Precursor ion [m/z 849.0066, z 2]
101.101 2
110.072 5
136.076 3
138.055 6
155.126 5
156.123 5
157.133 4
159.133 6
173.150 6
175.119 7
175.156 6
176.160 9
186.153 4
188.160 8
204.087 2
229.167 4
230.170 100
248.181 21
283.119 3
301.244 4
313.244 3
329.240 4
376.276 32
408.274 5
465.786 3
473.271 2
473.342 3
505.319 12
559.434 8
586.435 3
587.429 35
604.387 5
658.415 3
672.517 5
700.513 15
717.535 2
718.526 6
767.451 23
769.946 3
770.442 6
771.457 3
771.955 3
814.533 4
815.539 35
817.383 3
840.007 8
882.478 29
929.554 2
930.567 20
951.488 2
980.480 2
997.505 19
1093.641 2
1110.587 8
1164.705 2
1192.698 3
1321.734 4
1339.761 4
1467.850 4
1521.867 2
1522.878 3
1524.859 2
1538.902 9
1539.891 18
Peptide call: (+229.16)-K(+229.16)IN(+0.98)DYVEK(+229.16)
Match confidence: 99%
Other candidates: n/a
Modified residues: a TMT 6/10/11-plex tag on the N-terminus, a TMT 6/10/11-plex tag on K1, deamidation on N3 and a TMT 6/10/11-plex tag on K8
Molecular formula: C69[13C]12H132N13[15N]3O22
Theoretical neutral mass: 1696.0016 Da
Precursor error: -1.7 ppm
Explained intensity: 64%
From protein: Alpha-1-antiproteinase (SERPINA1, P34955)
Position in protein: 178-185
Organism: Bos taurus
Measured neutral mass: 1695.999 Da
Order not fixed by the main ion series: none
Annotation: 136.076 [imm Y]; 230.170 [tag ion]; 376.276 [y(1)]; 465.786 [b(4) 2+]; 505.319 [y(2)]; 559.434 [a(1)]; 587.429 [b(1)]; 604.387 [y(3)]; 672.517 [a(2)]; 700.513 [b(2)]; 767.451 [y(4)]; 815.539 [b(3)]; 840.007 [prec-H2O 2+]; 882.478 [y(5)]; 930.567 [b(4)]; 980.480 [y(6)-NH3]; 997.505 [y(6)]; 1110.587 [y(7)]; 1164.705 [a(6)]; 1192.698 [b(6)]; 1321.734 [b(7)]

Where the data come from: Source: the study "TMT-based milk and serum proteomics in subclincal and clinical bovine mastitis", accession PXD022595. Sample source (organism): Bos taurus. Sample details: material: serum. Proteins were digested with trypsin. For these measurements the instrument was Q Exactive.